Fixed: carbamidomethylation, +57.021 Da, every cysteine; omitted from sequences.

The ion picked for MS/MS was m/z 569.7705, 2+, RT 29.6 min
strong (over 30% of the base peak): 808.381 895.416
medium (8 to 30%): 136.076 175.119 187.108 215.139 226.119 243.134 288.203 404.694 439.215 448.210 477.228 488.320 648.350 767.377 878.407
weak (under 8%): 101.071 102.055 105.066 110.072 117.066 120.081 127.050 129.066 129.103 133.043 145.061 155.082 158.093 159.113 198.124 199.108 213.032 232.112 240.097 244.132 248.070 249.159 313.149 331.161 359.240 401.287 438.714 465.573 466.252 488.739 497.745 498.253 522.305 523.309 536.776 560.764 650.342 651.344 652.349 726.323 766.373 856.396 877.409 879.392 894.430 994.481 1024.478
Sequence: GSVSCCSLLR
Estimated probability: 99%
Close rivals: none close
PTMs: only the fixed ones
Molecular formula: C44H79N15O16S2
Calculated mass: 1137.5271 Da
Bond coverage: 8 of 9
From protein: PAS domain-containing serine/threonine-protein kinase (PASK, Q96RG2)
Position in protein: 103-112
Matched peaks:
* 175.119 = y1
* 288.203 = y2
* 401.287 = y3
* 488.320 = y4
* 648.350 = y5
* 808.381 = y6
* 404.694 = y6²⁺
* 895.416 = y7
* 448.210 = y7²⁺
* 994.481 = y8
* 497.745 = y8²⁺
* 145.061 = b2
* 244.132 = b3
* 331.161 = b4
* 158.093 = y1-NH3
* 877.409 = y7-H2O
* 488.739 = y8-H2O²⁺
* 127.050 = b2-H2O
* 226.119 = b3-H2O
* 313.149 = b4-H2O
* 117.066 = a2
* 560.764 = prec-H2O²⁺
* 159.113 = SV-CO internal
* 187.108 = SV internal
* 248.070 = SC internal
* 133.043 = imm C(cam)

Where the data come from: The sample under study is from Homo sapiens. Sample conditions: strain: HEK293T; medium: DMEM with 10% fetal calf serum and 2 mM glutamine; method: Q Exactive, HCD, label-free. The protease here was trypsin. The peptide ions were fragmented by HCD.